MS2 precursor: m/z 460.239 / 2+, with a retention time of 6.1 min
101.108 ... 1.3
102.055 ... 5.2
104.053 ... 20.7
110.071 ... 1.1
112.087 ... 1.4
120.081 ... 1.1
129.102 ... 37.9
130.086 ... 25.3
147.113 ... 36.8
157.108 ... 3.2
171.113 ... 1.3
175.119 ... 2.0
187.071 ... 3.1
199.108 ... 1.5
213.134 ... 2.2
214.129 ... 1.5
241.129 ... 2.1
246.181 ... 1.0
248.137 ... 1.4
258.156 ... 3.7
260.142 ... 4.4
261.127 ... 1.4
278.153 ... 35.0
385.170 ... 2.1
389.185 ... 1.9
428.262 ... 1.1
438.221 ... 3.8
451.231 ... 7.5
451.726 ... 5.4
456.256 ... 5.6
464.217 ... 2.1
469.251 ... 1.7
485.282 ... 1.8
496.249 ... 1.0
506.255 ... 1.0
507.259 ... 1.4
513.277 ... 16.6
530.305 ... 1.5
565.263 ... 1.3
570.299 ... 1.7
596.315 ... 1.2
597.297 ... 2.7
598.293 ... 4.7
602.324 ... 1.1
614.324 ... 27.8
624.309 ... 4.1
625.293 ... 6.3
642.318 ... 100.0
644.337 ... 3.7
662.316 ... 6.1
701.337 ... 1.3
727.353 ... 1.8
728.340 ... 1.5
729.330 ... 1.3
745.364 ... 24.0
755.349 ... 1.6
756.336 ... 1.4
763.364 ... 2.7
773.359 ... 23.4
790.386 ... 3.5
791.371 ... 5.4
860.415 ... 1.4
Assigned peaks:
- y1 +K, 147.113
- y2 +M, 278.153
- y4 +GE, 464.217
- y5 +T, 565.263
- y6 +P, 662.316
- y7 +T, 763.364
- b2 +RT, 258.156
- b4 +PT, 456.256
- b5 +G, 513.277
- b6 +E, 642.318
- b7 +M, 773.359
- y1-H2O, 129.102
- y1-NH3, 130.086
- y2-H2O, 260.142
- y2-NH3, 261.127
- y3-H2O, 389.185
- b2-NH3, 241.129
- b5-NH3, 496.249
- b5-H2O 2+, 248.137
- b6-H2O, 624.309
- b6-NH3, 625.293
- b7-H2O, 755.349
- b7-NH3, 756.336
- a4, 428.262
- a5, 485.282
- a6, 614.324
- a7, 745.364
- prec-H2O 2+, 451.231
- prec-NH3 2+, 451.726
- internal TP-CO, 171.113
- internal GE, 187.071
- internal TP, 199.108
- internal PTGE, 385.170
- K immonium, 101.108
- E immonium, 102.055
- M immonium, 104.053
- R-NH3 immonium, 112.087
Possible peptides:
1. RTPTGEMK (confidence 99%)
Mods: none
Monoisotopic mass: 918.4593 Da
Share of listed intensity explained: 89%
Source protein: Myosin light chain 4 (MYL4, P12829)
Position in protein: 65-72
Species: Homo sapiens
Order not shown by the fragments: none

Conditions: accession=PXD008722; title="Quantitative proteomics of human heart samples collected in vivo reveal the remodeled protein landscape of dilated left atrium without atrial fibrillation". Biological source: Homo sapiens. Conditions of this sample: material: right atrium biopsy; clinical group: mitral valve regurgitation; fraction: 4. Digestion enzyme: trypsin. These are HCD spectra acquired on Q Exactive.